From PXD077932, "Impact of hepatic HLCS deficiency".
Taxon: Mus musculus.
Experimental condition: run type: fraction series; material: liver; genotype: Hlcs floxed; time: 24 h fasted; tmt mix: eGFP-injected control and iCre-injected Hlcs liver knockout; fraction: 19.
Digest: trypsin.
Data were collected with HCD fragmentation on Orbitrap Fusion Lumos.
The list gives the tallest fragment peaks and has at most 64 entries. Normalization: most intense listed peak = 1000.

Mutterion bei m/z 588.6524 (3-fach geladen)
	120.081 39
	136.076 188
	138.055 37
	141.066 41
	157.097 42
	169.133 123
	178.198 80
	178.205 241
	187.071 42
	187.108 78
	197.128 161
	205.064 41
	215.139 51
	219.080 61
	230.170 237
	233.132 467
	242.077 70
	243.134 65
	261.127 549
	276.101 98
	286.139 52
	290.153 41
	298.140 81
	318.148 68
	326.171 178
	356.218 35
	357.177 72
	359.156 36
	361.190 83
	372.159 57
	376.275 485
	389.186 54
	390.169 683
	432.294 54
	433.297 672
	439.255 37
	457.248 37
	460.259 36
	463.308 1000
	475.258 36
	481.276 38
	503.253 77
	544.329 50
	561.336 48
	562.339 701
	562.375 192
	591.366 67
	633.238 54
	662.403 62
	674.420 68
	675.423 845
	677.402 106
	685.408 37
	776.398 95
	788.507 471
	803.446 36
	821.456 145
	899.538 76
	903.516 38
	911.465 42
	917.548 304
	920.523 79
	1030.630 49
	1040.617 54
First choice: ADIGVAM(ox)GIVGSDVSK(tmt)
Estimated confidence: 0.99
PTMs: oxidation on M7 and a TMT 6/10/11-plex tag on K16 | Theoretical neutral mass: 1762.9338 Da | Precursor error: +0.9 ppm | Share of listed intensity explained: 26% | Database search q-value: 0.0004 | Source protein: Sodium/potassium-transporting ATPase subunit alpha-1 (Atp1a1, Q8VDN2) | Position in protein: 728-743 | Stretches of unproven order: A1-D2, I3-G4, V5-I9, G11-S12
Identified fragments:
187.07	b2
230.17	whole tag
276.10	internal AM(ox)G
286.14	internal DIG
318.15	internal VAM(ox)
357.18	b4
359.16	internal VGSD
376.28	y1
389.19	internal AM(ox)GI
463.31	y2
562.38	y3
677.40	y4
803.45	y6-18
821.46	y6
920.52	y7